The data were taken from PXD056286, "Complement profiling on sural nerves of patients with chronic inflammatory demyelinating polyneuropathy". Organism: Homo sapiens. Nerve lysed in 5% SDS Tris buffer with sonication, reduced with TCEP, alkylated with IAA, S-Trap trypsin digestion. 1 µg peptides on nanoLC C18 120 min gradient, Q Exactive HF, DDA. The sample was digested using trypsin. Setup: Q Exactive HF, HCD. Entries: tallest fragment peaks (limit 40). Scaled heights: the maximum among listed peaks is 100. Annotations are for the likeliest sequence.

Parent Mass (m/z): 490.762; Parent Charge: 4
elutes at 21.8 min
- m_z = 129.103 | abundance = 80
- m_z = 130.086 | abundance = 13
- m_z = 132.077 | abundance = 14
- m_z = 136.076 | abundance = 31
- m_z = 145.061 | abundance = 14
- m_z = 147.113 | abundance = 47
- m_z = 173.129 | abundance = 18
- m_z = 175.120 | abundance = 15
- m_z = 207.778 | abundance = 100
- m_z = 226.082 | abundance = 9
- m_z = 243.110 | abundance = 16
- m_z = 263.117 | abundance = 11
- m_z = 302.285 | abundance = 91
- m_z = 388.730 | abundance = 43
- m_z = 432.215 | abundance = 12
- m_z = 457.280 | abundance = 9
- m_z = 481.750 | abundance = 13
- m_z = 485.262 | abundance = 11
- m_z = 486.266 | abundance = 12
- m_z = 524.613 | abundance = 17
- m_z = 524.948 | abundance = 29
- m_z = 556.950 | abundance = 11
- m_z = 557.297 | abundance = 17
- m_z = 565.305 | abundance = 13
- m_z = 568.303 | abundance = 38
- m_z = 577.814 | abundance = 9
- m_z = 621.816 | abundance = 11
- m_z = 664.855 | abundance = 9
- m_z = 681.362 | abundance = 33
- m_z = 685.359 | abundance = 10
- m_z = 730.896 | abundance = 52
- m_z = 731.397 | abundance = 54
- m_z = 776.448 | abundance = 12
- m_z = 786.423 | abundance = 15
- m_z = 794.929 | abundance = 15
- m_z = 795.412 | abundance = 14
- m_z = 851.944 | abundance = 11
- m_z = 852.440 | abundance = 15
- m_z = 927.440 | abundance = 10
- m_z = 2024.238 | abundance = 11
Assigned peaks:
y1-H2O: 129.10
y1-NH3: 130.09
b2: 145.06
y1: 147.11
y7^2+: 388.73
precursor-H2O^4+: 486.27
y14^3+: 568.30
y11^2+: 681.36
b12^2+: 685.36
y12^2+: 730.90
y12^2+ isotope: 731.40
y7: 776.45
y13-NH3^2+: 786.42
y13^2+: 794.93
y14^2+: 851.94
y14^2+ isotope: 852.44
Matches:
1) GSLNQVQRWDGKETTIK | 99%
Formula: C84H138N26O28; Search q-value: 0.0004; From protein: Myelin P2 protein (PMP2, P02689); Residues: 90-106; Protein's organism: Homo sapiens; Residues the ladder does not order: G1-S2, Q7-D10, G11-K12, E13-I16